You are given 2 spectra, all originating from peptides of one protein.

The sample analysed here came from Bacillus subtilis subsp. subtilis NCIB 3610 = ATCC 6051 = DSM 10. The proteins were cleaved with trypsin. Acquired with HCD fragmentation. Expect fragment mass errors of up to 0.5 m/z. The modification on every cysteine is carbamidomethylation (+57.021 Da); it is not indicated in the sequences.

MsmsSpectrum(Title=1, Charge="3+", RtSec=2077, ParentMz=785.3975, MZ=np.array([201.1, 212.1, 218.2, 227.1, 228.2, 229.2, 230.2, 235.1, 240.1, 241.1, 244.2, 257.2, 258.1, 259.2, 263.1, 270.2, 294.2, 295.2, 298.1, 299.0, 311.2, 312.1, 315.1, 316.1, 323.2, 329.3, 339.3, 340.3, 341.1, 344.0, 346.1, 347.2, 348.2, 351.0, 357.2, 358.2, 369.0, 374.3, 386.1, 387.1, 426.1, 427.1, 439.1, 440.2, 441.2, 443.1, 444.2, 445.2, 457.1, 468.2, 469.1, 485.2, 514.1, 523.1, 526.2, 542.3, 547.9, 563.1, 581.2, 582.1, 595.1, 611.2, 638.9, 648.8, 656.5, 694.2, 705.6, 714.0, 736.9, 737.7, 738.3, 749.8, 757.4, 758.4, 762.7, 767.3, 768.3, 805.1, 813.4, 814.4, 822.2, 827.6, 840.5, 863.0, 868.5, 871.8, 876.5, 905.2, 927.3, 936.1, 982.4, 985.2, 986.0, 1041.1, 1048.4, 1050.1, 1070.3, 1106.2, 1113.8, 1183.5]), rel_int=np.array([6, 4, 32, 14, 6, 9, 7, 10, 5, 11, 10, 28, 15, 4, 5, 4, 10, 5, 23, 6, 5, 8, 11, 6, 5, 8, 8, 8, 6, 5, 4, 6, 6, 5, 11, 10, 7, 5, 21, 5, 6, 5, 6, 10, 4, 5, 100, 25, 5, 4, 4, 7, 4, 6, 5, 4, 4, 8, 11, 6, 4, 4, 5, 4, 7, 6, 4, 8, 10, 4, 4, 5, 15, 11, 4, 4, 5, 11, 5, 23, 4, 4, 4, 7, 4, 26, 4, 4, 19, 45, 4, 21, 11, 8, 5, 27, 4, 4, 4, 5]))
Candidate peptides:
1. AGQEVQDISDRYGLQIHPEAK (almost certain)
Peak annotations: {"218.2": "y2", "229.2": "a3", "257.2": "b3", "347.2": "y3", "386.1": "b4", "387.1": "b4 13C", "444.2": "y4", "445.2": "y4 13C", "485.2": "b5", "581.2": "y5", "656.5": "y11++", "714.0": "y12++", "736.9": "b20+++ or y19-H2O+++", "757.4": "y13++", "805.1": "y14-H2O++", "814.4": "y14++", "871.8": "y15++", "985.2": "y17++"}

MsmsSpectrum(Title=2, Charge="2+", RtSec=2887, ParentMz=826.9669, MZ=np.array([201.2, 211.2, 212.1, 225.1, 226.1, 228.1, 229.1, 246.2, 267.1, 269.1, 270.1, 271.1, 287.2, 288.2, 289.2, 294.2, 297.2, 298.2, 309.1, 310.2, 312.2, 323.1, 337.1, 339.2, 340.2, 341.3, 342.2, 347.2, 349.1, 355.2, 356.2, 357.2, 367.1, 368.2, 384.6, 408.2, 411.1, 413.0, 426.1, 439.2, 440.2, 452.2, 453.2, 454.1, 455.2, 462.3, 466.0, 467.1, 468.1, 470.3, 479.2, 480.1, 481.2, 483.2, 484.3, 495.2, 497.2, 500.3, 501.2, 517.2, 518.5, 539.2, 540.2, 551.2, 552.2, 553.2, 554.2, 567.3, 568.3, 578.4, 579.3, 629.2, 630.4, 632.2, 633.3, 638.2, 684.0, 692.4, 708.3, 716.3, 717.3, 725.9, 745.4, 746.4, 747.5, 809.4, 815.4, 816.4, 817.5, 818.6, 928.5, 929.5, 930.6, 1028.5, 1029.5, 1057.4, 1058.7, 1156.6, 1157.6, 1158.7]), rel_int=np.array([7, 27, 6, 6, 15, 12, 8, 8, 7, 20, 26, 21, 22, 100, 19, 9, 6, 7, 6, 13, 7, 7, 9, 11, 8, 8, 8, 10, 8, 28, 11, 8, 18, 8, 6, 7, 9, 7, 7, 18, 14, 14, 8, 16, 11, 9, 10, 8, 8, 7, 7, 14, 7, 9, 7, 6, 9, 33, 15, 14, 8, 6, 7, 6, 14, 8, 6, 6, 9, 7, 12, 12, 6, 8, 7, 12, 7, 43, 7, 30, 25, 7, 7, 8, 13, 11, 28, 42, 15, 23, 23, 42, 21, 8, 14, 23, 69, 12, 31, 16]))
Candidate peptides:
1. AAQPGAEVLAIDGITVK (almost certain)
Peak annotations: {"228.1": "y2-H2O", "246.2": "y2", "347.2": "y3", "408.2": "b5-NH3", "479.2": "b6-NH3", "500.3": "y5-NH3", "501.2": "y5-NH3 13C", "517.2": "y5", "579.3": "y11++", "632.2": "y6", "745.4": "y7", "816.4": "y8", "817.5": "y8 13C", "929.5": "y9", "930.6": "y9 13C", "1028.5": "y10", "1157.6": "y11", "1158.7": "y11 13C"}

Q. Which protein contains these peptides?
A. Guanosine import ATP-binding protein NupO (nupO, O05253).

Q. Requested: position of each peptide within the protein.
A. AGQEVQDISDRYGLQIHPEAK (117-137), AAQPGAEVLAIDGITVK (249-265).

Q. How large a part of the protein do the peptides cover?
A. Coverage = 38/510 residues = 7%.